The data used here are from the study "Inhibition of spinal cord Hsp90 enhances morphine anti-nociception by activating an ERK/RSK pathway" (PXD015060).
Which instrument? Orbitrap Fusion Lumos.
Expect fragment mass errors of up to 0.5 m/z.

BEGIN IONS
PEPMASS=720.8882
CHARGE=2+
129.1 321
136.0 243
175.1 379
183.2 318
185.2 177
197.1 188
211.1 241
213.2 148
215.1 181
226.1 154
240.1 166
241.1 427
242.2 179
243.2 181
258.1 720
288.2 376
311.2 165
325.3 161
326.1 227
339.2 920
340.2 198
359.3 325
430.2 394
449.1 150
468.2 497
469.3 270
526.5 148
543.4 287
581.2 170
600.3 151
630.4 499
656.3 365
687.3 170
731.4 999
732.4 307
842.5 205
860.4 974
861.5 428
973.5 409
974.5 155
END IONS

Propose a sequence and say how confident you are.
(-nh3)-QVQELETSLAALR (confidence 0.99)

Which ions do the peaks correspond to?
- y1, 175.1
- a2, 183.2
- b2, 211.1
- y2, 288.2
- a3, 311.2
- b3, 339.2
- y3, 359.3
- y4, 430.2
- b4, 468.2
- y5, 543.4
- b5, 581.2
- y6, 630.4
- y7, 731.4
- y7 isotope, 732.4
- y8-H2O, 842.5
- y8, 860.4
- y8 isotope, 861.5
- y9, 973.5
- y9 isotope, 974.5

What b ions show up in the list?
b2, b3, b4 and b5.

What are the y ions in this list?
y1, y2, y3, y4, y5, y6, y7, y8 and y9.

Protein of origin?
Golgin subfamily A member 2 (Golga2, Q921M4), residues 431 to 443.

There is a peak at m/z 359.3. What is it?
The peak at m/z 359.3 is assigned to y3, which represents the last 3 residues (ALR), charge 1+.